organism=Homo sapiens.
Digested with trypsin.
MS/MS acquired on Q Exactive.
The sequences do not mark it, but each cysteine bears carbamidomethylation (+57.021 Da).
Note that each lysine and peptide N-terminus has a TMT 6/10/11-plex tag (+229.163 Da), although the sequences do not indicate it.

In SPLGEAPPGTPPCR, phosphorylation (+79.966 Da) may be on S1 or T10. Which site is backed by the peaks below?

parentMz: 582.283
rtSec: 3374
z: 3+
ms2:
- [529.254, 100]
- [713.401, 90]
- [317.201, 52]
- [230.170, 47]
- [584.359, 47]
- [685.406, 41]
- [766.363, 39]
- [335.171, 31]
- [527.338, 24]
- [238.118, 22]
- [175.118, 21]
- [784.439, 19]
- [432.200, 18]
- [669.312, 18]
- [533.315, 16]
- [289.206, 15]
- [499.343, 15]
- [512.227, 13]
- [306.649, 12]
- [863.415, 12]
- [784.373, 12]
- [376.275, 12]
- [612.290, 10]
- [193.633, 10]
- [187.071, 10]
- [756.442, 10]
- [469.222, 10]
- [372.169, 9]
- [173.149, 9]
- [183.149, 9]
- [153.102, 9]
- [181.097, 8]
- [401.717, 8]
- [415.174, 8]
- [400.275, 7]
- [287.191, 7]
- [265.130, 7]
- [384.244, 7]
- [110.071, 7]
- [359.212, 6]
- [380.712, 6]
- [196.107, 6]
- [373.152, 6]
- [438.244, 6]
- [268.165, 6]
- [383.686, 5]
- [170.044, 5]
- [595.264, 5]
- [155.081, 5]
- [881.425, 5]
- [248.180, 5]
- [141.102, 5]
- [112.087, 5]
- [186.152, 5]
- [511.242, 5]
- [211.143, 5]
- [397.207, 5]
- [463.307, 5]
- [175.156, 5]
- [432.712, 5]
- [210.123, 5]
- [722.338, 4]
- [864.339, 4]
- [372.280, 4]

Site: T10. Peptide: SPLGEAPPGT[Phospho]PPCR. The modification must be on T10, not on S1, to fit b1 at 317.201, b4 at 584.359 and b5 at 713.401.

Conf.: 99%
Interpreted peaks:
  175.12 y1
  432.20 y3
  529.25 y4
  265.13 y4++
  864.34 y7
  317.20 b1
  527.34 b3
  584.36 b4
  713.40 b5
  784.44 b6
  415.17 y3-NH3
  511.24 y4-H2O
  512.23 y4-NH3
  612.29 y5-H3PO4
  306.65 y5-H3PO4++
  669.31 y6-H3PO4
  766.36 y7-H3PO4
  383.69 y7-H3PO4++
  863.42 y8-H3PO4
  289.21 a1
  499.34 a3
  685.41 a5
  756.44 a6
  155.08 int PG
  183.15 int PL-CO
  187.07 int GE
  211.14 int PL
  268.17 int PLG
  397.21 int PLGE
  112.09 imm(R-NH3)
  230.17 tag ion